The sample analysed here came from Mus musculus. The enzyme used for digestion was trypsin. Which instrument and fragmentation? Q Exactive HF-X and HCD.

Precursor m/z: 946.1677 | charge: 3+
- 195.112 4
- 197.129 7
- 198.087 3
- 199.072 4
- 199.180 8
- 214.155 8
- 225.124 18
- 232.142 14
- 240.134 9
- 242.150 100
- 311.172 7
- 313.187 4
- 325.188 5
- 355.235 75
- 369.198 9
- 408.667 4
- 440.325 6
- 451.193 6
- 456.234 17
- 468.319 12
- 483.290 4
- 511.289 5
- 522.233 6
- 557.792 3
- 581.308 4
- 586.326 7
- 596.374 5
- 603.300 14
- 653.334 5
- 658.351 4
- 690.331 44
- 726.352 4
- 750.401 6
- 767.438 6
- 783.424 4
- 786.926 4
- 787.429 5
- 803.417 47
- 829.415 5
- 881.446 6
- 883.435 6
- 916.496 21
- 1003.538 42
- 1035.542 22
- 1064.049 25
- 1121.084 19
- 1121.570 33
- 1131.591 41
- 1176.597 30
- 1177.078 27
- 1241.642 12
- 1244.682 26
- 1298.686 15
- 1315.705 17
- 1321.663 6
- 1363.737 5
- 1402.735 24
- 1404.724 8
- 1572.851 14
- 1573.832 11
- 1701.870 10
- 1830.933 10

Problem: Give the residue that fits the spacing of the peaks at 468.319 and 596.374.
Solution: A gap of 128.055 fits glutamine (Q), residue mass 128.059.

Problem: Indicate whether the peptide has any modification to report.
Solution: Modifications to report: none.

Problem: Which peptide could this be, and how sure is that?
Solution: LQLLQNGPAAEEGLSALQSILSFSHGR
P(correct): 99%
Runners-up: none in contention

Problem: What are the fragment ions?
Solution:
214.155: a2
225.124: b2-NH3
232.142: y2
240.134: int PAA
242.150: b2
313.187: int ALQ
355.235: b3
369.198: y3
440.325: a4
456.234: y4
468.319: b4
483.290: int QLLQ
557.792: y10-NH3++
596.374: b5
603.300: y5
658.351: y12++
690.331: y6
750.401: b7-NH3
767.438: b7
786.926: y15++
787.429: y15++ 13C
803.417: y7
916.496: y8
1003.538: y9
1035.542: y20++
1064.049: y21++
1121.084: y22++
1131.591: y10
1176.597: y23-NH3++
1241.642: y24++
1244.682: y11
1298.686: y12-NH3
1315.705: y12
1321.663: b13
1402.735: y13
1572.851: y15
1701.870: y16
1830.933: y17